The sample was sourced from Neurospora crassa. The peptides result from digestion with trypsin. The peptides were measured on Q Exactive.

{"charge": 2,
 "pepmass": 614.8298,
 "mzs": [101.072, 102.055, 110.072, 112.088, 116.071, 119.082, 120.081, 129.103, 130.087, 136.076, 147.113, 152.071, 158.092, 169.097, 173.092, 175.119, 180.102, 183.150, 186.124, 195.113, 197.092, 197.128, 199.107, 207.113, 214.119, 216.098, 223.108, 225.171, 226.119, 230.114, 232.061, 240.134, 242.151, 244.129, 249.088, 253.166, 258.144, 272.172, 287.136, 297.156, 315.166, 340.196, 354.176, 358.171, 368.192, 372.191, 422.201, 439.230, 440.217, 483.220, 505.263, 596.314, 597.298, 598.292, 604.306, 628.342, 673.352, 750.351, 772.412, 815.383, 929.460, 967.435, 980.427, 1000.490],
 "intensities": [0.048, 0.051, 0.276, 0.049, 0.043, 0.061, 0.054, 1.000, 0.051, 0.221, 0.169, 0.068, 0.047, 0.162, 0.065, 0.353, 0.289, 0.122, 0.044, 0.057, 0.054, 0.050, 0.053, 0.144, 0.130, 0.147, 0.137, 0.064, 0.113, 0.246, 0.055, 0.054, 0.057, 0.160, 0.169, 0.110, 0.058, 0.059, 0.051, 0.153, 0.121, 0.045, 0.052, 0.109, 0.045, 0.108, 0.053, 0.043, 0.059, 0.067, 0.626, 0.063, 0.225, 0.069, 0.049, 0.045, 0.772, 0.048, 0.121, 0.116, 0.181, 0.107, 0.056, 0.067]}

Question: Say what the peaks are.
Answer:
y1-H2O	129.103
y1-NH3	130.087
y1	147.113
a2	186.124
b2-NH3	197.092
b2	214.119
internal TAA-H2O	226.119
internal AAV	242.151
internal TAA	244.129
internal NTA	287.136
b3-H2O	297.156
b3	315.166
internal NTAA	358.171
b4-H2O	368.192
b5-H2O	439.230
b5-NH3	440.217
y5	505.263
y7	673.352

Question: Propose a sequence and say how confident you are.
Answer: VNTAAVPAPSSSK
Confidence: firm

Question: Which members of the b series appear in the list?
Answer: b2 and b3.

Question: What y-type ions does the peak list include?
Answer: y1, y5 and y7.

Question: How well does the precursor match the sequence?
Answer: Calc. m/z 614.8302, error -0.7 ppm.

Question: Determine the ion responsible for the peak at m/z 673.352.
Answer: mz=673.352; ion=y7; description=the last 7 residues (PAPSSSK), charge 1+